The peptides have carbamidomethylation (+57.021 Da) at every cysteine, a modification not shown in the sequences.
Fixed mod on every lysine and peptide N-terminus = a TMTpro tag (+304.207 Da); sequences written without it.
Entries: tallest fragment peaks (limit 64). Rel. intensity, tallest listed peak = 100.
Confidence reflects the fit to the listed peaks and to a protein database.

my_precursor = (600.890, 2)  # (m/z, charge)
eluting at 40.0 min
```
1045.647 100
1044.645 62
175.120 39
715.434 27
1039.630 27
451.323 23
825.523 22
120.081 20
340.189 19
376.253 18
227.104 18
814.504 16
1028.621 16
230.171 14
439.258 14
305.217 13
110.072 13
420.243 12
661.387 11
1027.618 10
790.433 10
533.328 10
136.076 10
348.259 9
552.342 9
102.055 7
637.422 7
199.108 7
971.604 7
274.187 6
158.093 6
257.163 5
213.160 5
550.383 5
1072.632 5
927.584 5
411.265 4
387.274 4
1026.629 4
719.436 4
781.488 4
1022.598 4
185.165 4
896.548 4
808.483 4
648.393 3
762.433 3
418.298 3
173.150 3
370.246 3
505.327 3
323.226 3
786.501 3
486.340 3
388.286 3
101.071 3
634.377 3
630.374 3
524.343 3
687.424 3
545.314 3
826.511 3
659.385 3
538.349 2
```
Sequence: APELVLVR
Conf.: very high
Formula: C49[13C]7H98N12[15N]2O14
Share of listed intensity explained: 33%
Backbone bonds with an ion: 5 of 7
Protein: 1-phosphatidylinositol 4,5-bisphosphate phosphodiesterase delta-3 (Plcd3, Q8K2J0)
Ion assignments: 175.12 y1 | 715.43 b4 | 825.52 y7 | 340.19 internal-PEL | 376.25 b1 | 814.50 b5 | 439.26 internal-PELV | 305.22 tag ion | 348.26 a1 | 552.34 internal-PELVL | 102.06 imm. E | 274.19 y2 | 158.09 y1-17 | 257.16 y2-17 | 927.58 b6 | 387.27 y3 | 370.25 y3-17 | 486.34 y4

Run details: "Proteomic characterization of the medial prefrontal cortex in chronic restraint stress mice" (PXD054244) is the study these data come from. Biological source: Mus musculus. Sample conditions: material: medial prefrontal cortex. Digestion of the proteins employed trypsin. Measurements were performed with Orbitrap Fusion Lumos as the instrument.